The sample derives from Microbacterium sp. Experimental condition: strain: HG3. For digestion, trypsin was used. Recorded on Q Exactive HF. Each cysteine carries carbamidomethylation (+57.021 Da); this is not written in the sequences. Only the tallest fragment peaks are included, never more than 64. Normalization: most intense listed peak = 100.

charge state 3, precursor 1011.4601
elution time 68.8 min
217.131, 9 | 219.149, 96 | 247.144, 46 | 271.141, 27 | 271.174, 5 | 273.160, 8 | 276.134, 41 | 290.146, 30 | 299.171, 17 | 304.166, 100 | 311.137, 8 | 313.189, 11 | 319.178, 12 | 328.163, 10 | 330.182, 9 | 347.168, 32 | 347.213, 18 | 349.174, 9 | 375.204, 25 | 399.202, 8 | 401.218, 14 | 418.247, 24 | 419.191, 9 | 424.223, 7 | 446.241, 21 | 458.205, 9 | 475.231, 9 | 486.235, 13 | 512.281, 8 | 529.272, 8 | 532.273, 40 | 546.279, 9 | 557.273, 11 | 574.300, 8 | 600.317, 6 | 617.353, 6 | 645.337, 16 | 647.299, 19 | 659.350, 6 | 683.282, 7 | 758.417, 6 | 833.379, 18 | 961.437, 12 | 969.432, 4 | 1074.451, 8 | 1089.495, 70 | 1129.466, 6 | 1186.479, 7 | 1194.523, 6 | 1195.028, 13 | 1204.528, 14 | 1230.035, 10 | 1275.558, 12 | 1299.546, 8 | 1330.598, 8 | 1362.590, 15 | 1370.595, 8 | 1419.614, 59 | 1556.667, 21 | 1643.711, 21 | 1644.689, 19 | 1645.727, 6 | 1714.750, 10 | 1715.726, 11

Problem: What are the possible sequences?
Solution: VFGAAQALQDESTASHGSADGAQWDLEDR [very high]

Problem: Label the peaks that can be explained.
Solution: 219.149: a2, 247.144: b2, 271.141: int. AAQ, 276.134: int. FGA, 290.146: y2, 304.166: b3, 313.189: int. QAL, 328.163: int. GAAQ, 375.204: b4, 418.247: a5, 419.191: y3, 446.241: b5, 532.273: y4, 557.273: b6-NH3, 574.300: b6, 645.337: b7, 647.299: y5, 758.417: b8, 833.379: y6, 961.437: y7, 1089.495: y9, 1129.466: y21-NH3++, 1194.523: y22++, 1195.028: y22++ isotope, 1204.528: y10, 1230.035: y23++, 1275.558: y11, 1362.590: y12, 1419.614: y13, 1556.667: y14, 1643.711: y15, 1714.750: y16